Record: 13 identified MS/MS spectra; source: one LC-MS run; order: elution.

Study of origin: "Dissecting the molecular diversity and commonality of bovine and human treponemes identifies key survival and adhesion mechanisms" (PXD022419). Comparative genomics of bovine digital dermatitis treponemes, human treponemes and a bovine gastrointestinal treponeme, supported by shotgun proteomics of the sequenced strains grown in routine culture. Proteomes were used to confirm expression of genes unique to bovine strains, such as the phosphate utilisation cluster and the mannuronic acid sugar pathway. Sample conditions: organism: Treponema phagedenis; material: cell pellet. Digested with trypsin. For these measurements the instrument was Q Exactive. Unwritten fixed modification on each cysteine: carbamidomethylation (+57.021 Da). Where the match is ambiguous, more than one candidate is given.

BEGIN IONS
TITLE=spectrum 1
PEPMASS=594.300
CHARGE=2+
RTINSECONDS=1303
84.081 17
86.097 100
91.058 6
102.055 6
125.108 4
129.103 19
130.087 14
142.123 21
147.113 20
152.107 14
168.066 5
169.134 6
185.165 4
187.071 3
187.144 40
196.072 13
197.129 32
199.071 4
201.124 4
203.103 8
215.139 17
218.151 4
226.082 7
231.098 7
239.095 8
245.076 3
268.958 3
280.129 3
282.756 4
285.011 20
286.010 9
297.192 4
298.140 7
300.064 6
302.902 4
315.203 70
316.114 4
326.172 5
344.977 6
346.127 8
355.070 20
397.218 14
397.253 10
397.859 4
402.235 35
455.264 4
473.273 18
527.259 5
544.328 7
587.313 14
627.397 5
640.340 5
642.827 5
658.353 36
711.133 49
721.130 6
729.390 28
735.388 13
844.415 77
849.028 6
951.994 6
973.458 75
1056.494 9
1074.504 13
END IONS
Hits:
  LTEDAANASPAK | 0.99
Residues the ladder does not order: none
Assigned peaks: immonium K-NH3 84.081; immonium L/I 86.097; immonium E 102.055; y1-H2O 129.103; y1-NH3 130.087; y1 147.113; internal-DA 187.071; a2 187.144; b2-H2O 197.129; y2-NH3 201.124; internal-TE-CO 203.103; b2 215.139; y2 218.151; internal-TE 231.098; internal-ED 245.076; y3-H2O 297.192; y3 315.203; internal-EDA 316.114; b3-H2O 326.172; internal-TED 346.127; y4 402.235; y5-H2O 455.264; y5 473.273; y6 587.313; y7-H2O 640.340; y7 658.353; y8 729.390; y9 844.415; y10 973.458; y11-H2O 1056.494; y11 1074.504

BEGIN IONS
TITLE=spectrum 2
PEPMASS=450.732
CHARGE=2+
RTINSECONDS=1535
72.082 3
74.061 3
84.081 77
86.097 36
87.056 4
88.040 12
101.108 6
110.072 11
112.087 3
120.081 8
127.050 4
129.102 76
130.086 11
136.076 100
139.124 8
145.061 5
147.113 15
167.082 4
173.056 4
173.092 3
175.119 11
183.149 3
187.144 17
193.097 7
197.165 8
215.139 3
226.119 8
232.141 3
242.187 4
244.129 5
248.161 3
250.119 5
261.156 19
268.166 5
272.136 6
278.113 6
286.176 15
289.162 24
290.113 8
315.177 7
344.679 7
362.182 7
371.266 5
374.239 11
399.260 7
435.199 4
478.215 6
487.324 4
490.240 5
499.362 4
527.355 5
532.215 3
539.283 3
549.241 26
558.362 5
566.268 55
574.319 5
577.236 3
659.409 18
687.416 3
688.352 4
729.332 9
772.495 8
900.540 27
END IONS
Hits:
  (pyro)-QIHAGYTK | 0.95
Residues the ladder does not order: Q1-H3, A4-G5
Assigned peaks: immonium T 74.061; immonium K-NH3 84.081; immonium L/I 86.097; immonium K 101.108; immonium H 110.072; y1-H2O 129.102; y1-NH3 130.086; immonium Y 136.076; y1 147.113; y2 248.161; b3 362.182; b5 490.240; y5 539.283
Probably mixed in: KLTAIINK [z=2] - b2 242.187; y2 261.156; y3 374.239; y4 487.324; b5 527.355; y5 558.362; y6 659.409; y7 772.495

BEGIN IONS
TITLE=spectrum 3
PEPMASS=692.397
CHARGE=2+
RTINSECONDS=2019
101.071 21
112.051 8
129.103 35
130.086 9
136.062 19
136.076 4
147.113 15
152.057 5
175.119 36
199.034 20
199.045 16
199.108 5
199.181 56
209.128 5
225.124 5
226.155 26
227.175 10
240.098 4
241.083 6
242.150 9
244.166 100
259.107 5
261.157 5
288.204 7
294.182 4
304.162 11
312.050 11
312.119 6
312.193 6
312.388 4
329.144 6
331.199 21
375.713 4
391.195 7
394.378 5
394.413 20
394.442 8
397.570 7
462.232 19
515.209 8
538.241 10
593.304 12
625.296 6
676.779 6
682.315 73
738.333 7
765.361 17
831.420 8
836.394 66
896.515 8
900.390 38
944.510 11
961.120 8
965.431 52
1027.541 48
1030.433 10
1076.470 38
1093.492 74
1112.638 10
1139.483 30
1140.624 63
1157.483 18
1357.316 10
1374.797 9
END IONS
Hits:
  KPTILSESNGIPK | 0.99
Residues the ladder does not order: K1-P2, T3-I4, S6-G10
Assigned peaks: y1-H2O 129.103; y1-NH3 130.086; y1 147.113; b2-NH3 209.128; b2 226.155; y2 244.166; b6-NH3^2+ 312.193; y8 831.420; y9 944.510; b10 1027.541; a11 1112.638; b11 1140.624
Probably mixed in: LIQEAM(ox)GYASER [z=2] - y1 175.119; b2 227.175; y2 304.162; y3 391.195; y4 462.232; y5 625.296; y6 682.315; y8 900.390; y10 1157.483

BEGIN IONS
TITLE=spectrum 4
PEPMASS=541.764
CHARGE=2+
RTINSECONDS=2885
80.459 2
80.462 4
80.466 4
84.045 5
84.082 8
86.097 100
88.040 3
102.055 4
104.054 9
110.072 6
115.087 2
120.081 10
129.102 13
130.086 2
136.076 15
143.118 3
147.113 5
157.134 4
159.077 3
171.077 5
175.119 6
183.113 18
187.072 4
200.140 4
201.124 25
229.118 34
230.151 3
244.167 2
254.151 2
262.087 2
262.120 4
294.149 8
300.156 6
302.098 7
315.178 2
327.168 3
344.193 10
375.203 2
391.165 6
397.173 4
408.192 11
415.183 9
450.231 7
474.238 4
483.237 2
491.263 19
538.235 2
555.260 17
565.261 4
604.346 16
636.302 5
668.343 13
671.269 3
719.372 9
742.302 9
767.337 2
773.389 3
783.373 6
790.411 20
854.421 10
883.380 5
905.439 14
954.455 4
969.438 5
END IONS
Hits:
  LDADIFNM(ox)K | 0.99
Residues the ladder does not order: none
Assigned peaks: immonium K-NH3 84.082; immonium L/I 86.097; immonium D 88.040; immonium M 104.054; immonium F 120.081; y1-H2O 129.102; y1-NH3 130.086; y1 147.113; internal-DA-CO 159.077; internal-DA 187.072; a2 201.124; b2 229.118; y2-CH4SO 230.151; internal-NM(ox) 262.087; internal-FN 262.120; y2 294.149; b3 300.156; internal-DAD 302.098; y3-CH4SO 344.193; internal-IFN 375.203; y3-NH3 391.165; b4-H2O 397.173; y3 408.192; b4 415.183; y4-CH4SO 491.263; y4-NH3 538.235; y4 555.260; y5-CH4SO 604.346; y5 668.343; y6-CH4SO 719.372; y6 783.373; y7-CH4SO 790.411; y8-CH4SO 905.439; y8 969.438

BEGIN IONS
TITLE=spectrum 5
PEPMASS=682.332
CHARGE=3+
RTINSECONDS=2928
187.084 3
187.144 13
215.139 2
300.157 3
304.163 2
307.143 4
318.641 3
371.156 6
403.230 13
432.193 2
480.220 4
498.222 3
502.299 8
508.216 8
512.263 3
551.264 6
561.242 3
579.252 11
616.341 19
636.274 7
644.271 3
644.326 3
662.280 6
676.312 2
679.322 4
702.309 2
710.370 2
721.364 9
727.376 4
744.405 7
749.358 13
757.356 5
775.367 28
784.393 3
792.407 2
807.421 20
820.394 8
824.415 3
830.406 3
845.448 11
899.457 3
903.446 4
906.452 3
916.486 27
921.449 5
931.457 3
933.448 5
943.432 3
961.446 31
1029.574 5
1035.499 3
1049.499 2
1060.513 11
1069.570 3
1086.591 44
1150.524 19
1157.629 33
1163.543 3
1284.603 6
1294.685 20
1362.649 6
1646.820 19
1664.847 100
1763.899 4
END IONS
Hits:
  GAYADIAVAEYNPPTPMHK | 0.90
Residues the ladder does not order: G1-D5, I6-V8, A9-E10, P14-T15, P16-K19
Assigned peaks: y4 512.263; y6 710.370; y14^2+ 784.393; y7 807.421; y8-H2O 903.446; y8 921.449; b10 961.446; y11 1284.603
Probably mixed in: MKGDETLWVPGTDHAGIATQNVVER [z=4] - y2 304.163; y3 403.230; b4 432.193; y4 502.299; y5 616.341; b6 662.280; b7 775.367; y7 845.448; y8 916.486; b9 1060.513; y10 1086.591; y11 1157.629; y12 1294.685; y17 1763.899

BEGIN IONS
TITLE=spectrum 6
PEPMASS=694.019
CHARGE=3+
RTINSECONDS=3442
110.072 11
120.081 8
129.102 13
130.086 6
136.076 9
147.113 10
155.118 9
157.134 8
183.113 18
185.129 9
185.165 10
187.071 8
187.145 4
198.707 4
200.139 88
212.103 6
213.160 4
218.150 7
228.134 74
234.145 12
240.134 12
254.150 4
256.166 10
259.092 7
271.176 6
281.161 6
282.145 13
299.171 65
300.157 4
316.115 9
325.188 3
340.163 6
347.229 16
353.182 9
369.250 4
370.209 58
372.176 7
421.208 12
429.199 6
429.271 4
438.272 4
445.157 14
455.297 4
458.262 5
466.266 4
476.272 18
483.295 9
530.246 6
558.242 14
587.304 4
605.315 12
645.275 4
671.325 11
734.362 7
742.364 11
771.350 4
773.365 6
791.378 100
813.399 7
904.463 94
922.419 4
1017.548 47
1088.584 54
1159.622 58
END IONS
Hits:
  LAPNQLALAHEMEDTIDAK | 0.85
  LANPQLALAHEMEDTIDAK | 0.05
These differ by one swap of neighbours.
Residues the ladder does not order: L1-A2, P3-E11, E13-D17
Assigned peaks (first sequence): immonium H 110.072; y1-H2O 129.102; y1-NH3 130.086; y1 147.113; a2 157.134; b2 185.129; y2-H2O 200.139; y2 218.150; y7-H2O 773.365; y7 791.378; y8 922.419
Probably mixed in: NLAAIIGEEELSK [z=2] - b2 228.134; y2 234.145; b3 299.171; y3 347.229; b4 370.209; y4 476.272; b5 483.295; y5 605.315; y6 734.362; y8 904.463; y9 1017.548; y10 1088.584; y11 1159.622

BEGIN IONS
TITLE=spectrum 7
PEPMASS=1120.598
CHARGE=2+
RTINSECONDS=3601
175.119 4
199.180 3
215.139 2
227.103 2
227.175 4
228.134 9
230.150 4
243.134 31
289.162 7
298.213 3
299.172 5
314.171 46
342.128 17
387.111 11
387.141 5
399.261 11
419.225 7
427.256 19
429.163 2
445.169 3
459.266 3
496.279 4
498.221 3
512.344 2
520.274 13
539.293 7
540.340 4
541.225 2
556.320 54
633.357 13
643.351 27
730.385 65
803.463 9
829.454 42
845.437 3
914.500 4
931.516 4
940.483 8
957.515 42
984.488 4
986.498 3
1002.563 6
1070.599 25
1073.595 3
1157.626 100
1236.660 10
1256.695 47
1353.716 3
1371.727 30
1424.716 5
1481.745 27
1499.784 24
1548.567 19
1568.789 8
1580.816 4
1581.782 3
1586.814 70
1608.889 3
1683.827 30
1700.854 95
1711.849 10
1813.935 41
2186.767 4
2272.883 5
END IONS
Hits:
  LEALLNSQDVSLQVSSPGINR | 0.99
Residues the ladder does not order: L1-E2, G18-I19
Assigned peaks: y1 175.119; internal-LL-CO 199.180; a2 215.139; internal-LL 227.175; internal-LN 228.134; b2 243.134; y2 289.162; internal-ALL 298.213; b3 314.171; a4 399.261; b4 427.256; internal-NSQD 445.169; y4 459.266; a5 512.344; y5-NH3 539.293; b5 540.340; y5 556.320; y6 643.351; y7 730.385; y8 829.454; y9-NH3 940.483; y9 957.515; y10 1070.599; y11 1157.626; y12 1256.695; y13-H2O 1353.716; y13 1371.727; y14 1499.784; b15-NH3 1580.816; y15 1586.814; y16-NH3 1683.827; y16 1700.854; y17 1813.935

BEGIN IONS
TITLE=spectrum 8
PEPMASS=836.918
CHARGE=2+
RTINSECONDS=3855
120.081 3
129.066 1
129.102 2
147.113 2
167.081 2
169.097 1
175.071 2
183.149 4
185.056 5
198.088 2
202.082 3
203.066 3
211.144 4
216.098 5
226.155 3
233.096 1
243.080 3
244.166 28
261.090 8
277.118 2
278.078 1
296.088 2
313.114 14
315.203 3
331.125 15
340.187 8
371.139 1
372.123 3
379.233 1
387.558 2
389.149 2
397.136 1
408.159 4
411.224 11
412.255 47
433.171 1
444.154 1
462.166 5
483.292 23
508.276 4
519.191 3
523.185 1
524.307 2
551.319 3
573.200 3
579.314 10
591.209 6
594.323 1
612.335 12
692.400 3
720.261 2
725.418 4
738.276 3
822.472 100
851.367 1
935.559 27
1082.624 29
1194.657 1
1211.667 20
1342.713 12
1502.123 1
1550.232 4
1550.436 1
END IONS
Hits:
  DSQMEFLPIEAPAPK | 0.99
Residues the ladder does not order: D1-S2
Assigned peaks: immonium F 120.081; y1-H2O 129.102; y1 147.113; internal-AP 169.097; a2 175.071; internal-LP-CO 183.149; b2-H2O 185.056; internal-SQ-H2O 198.088; b2 203.066; internal-LP 211.144; internal-SQ 216.098; y2-H2O 226.155; internal-ME-CO 233.096; internal-ME-H2O 243.080; y2 244.166; internal-ME 261.090; internal-EF 277.118; b3-H2O 313.114; y3 315.203; b3 331.125; internal-PIE 340.187; internal-QME-H2O 371.139; internal-QME 389.149; internal-MEF 408.159; internal-PIEA 411.224; y4 412.255; b4-H2O 444.154; b4 462.166; y5 483.292; internal-PIEAP 508.276; b5-H2O 573.200; internal-PIEAPA 579.314; b5 591.209; y6-H2O 594.323; y6 612.335; b6-H2O 720.261; y7 725.418; b6 738.276; y8 822.472; b7 851.367; y9 935.559; y10 1082.624; y11 1211.667; y12 1342.713

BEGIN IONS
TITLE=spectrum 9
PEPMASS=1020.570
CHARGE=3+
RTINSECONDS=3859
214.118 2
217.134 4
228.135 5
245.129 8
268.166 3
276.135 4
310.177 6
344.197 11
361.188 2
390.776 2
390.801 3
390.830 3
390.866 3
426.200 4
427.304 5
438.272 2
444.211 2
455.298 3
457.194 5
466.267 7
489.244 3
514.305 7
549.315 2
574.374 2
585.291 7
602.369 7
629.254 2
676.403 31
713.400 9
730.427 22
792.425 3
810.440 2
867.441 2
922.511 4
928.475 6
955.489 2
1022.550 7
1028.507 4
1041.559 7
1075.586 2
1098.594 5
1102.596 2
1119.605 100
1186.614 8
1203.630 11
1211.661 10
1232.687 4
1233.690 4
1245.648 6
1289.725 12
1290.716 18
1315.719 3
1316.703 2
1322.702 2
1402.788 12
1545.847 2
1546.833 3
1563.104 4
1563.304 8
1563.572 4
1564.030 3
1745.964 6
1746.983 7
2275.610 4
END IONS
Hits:
  KINVFQPTEEKPFVLGLPTGSTPLGVYK | 0.99
Residues the ladder does not order: K1-V4, P7-E10, P12-V14, T19-G20, S21-T22, P23-L24, G25-V26, Y27-K28
Assigned peaks: internal-NV 214.118; internal-PF-CO 217.134; internal-IN 228.135; internal-PF 245.129; internal-GLP 268.166; internal-FQ 276.135; y2 310.177; internal-PFV 344.197; internal-NVF 361.188; a4 427.304; b4-NH3 438.272; internal-PTGST 444.211; b4 455.298; internal-PTEE 457.194; y4 466.267; internal-NVFQ 489.244; internal-PFVLG 514.305; a5 574.374; b10-NH3^2+ 585.291; b5 602.369; y6 676.403; b6-NH3 713.400; b6 730.427; b7-NH3 810.440; y10 1022.550; b20^2+ 1098.594; y11-NH3 1102.596; y11 1119.605; b10 1186.614; y12 1232.687; y12 isotope 1233.690; y13 1289.725; y14 1402.788; y17 1745.964; y17 isotope 1746.983

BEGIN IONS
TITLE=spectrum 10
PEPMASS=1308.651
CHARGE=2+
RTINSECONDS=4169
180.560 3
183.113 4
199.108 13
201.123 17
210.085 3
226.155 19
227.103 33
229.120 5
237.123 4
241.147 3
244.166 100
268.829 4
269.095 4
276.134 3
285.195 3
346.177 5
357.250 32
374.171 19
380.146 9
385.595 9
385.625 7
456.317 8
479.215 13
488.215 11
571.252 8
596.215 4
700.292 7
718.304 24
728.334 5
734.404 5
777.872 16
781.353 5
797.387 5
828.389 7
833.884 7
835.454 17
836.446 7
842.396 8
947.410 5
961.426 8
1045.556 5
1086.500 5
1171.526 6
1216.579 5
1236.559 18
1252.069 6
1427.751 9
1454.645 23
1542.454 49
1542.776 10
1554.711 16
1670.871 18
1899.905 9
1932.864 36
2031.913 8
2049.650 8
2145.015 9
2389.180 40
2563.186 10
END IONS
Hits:
  EVPEFNTEKDFQFAVTYDVLPK | 0.90
Residues the ladder does not order: E1-V2, P3-E8, F11-V15, Y17-D18, P21-K22
Assigned peaks: a2 201.123; y2-H2O 226.155; b2 229.120; y2 244.166; y3 357.250; internal-PEF 374.171; internal-TYD 380.146; y4 456.317; internal-VTYD 479.215; internal-PEFN 488.215; internal-PEFNTE 718.304; y6 734.404; y7 835.454; b10-H2O 1171.526; y12 1427.751; y13 1542.776; y14 1670.871; y18-NH3 2145.015

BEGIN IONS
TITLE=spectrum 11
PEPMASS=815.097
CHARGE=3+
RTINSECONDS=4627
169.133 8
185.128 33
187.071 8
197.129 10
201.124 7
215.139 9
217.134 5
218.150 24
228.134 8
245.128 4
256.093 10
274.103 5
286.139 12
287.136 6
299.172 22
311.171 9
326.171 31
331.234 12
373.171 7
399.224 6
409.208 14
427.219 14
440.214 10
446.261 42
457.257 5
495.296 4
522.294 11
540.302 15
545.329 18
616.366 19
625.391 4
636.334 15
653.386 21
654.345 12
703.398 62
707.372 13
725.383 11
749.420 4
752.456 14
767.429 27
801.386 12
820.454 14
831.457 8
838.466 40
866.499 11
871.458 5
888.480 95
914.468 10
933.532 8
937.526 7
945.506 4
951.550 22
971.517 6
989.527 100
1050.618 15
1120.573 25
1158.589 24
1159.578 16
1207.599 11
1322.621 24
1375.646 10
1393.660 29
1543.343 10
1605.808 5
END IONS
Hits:
  AINPVETLLVADSMTGQSAVDIAK | 0.99
Residues the ladder does not order: A1-I2, P4-V5, E6-T7, A23-K24
Assigned peaks: internal-PV-CO 169.133; b2 185.128; internal-AD 187.071; internal-PV 197.129; y2-NH3 201.124; internal-TL 215.139; y2 218.150; internal-IN 228.134; internal-ADS-H2O 256.093; internal-ADS 274.103; internal-VAD 286.139; internal-TGQ 287.136; b3 299.172; internal-NPV 311.171; internal-PVE 326.171; y3 331.234; internal-VADS 373.171; internal-LVAD 399.224; internal-PVET 427.219; internal-NPVE 440.214; y4 446.261; b5 495.296; internal-PVETL 540.302; y5 545.329; y6 616.366; internal-PVETLL 653.386; y7 703.398; b7-H2O 707.372; b7 725.383; b8-H2O 820.454; y8 831.457; b8 838.466; y9-NH3 871.458; y9 888.480; b9-H2O 933.532; b9 951.550; y10-H2O 971.517; y10 989.527; b10 1050.618; y11 1120.573; y12 1207.599; y13 1322.621; y14-H2O 1375.646; y14 1393.660; y16 1605.808

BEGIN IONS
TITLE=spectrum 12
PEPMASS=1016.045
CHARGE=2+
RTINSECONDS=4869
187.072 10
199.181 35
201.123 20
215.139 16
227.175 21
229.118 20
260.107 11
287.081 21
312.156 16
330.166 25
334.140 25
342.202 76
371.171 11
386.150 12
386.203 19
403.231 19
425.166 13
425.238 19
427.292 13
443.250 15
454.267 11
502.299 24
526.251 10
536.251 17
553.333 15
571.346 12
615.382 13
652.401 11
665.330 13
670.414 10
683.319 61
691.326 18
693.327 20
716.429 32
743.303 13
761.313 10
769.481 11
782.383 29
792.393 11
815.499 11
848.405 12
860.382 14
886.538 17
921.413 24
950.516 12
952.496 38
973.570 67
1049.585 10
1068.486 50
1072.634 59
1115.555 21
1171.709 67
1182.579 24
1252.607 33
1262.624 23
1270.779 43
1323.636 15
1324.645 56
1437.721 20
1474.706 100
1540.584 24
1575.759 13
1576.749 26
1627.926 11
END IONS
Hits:
  GCSVEDIVVVSAVTLVQAGK | 0.99
Residues the ladder does not order: G1-V4, E5-I7, Q17-K20
Assigned peaks: b3-H2O 287.081; b4-H2O 386.150; y4-NH3 386.203; y4 403.231; y5 502.299; y6 615.382; y7 716.429; b7-H2O 743.303; b7 761.313; y8 815.499; b8 860.382; y9 886.538; y10 973.570; y11 1072.634; y12 1171.709; y13 1270.779; y16 1627.926
Probably mixed in: LIDITPDFYGLVFCQTK [z=2] - b2 227.175; b3 342.202; y4 536.251; y5 683.319; y6 782.383; y8 952.496; y9 1115.555; y10 1262.624; y12 1474.706; y13 1575.759

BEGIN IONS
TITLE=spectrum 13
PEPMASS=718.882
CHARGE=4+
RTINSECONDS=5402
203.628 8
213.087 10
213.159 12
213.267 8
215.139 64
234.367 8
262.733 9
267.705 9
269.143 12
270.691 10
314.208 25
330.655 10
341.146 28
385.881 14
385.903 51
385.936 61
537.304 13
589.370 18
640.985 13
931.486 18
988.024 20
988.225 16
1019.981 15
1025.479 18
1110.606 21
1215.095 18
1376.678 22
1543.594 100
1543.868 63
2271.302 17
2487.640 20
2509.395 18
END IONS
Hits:
  TLVLMPDQLMLQIHESIGHALEIDR | 0.90
Residues the ladder does not order: T1-L2, L4-Q8, M10-I13, H14-E15, S16-R25
Assigned peaks: b2 215.139; b3 314.208; internal-PDQ 341.146; y16^2+ 931.486; y17^2+ 988.024; y10 1110.606; y21-NH3^2+ 1215.095; y12 1376.678